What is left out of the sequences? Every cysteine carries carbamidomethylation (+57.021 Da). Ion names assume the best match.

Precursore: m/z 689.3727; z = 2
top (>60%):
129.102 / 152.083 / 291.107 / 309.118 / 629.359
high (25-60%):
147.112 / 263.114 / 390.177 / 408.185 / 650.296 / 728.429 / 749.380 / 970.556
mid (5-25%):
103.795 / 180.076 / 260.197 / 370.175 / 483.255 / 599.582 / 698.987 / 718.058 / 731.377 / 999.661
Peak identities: 147.112 = y(1), 260.197 = y(2), 629.359 = y(6), 728.429 = y(7), 970.556 = y(9), 180.076 = b(1), 309.118 = b(2), 408.185 = b(3), 749.380 = b(6), 129.102 = y(1)-H2O, 291.107 = b(2)-H2O, 390.177 = b(3)-H2O, 731.377 = b(6)-H2O, 152.083 = a(1), 483.255 = int PASNI
Possible identities:
  (+42.01)-HEVLEVPASNIK (0.90)
Chemical formula: C61H100N16O20; Precursor mass error: +0.6 ppm; Explained intensity: 80%; Cleavages seen: 7 of 11; Source protein: Small ribosomal subunit protein uS8 (rpsH, P66632); Residues: 22-33; Neutral mass: 1376.731 Da; Stretches of unproven order: L4-E5, P7-N10

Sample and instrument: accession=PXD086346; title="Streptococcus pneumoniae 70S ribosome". Species sampled: Streptococcus pneumoniae TIGR4. The sample: strain: TIGR4; material: purified 70S ribosome; extract: in-gel trypsin digest, three gel slices. Proteolysis: trypsin. Instrument = Q Exactive HF.